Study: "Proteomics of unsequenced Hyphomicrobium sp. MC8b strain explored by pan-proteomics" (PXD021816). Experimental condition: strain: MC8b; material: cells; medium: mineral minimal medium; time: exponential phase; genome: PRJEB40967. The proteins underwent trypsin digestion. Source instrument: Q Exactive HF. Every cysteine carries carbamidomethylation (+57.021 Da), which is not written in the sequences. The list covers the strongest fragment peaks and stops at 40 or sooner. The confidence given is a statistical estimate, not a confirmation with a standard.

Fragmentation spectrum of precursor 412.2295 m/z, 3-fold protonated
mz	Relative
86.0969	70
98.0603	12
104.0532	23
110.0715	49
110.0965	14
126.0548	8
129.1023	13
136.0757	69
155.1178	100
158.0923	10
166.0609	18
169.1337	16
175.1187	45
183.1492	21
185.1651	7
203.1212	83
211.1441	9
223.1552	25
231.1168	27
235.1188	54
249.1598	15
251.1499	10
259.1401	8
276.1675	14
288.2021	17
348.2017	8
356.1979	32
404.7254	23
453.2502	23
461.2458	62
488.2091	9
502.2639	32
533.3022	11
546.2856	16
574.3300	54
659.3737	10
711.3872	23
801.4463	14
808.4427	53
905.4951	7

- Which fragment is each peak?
  175.1187 is y1, 276.1675 is y2, 461.2458 is y5, 574.3300 is y6, 711.3872 is y7, 356.1979 is y7++, 808.4427 is y8, 404.7254 is y8++, 905.4951 is y9, 453.2502 is y9++, 231.1168 is b2, 158.0923 is y1-NH3, 259.1401 is y2-NH3, 203.1212 is a2, 223.1552 is internal HI-CO, 235.1188 is internal PH, 251.1499 is internal HI, 348.2017 is internal PHI, 86.0969 is immonium L/I, 104.0532 is immonium M, 110.0715 is immonium H

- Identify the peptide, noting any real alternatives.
  VMVPPHIGAGTR (high, 99%)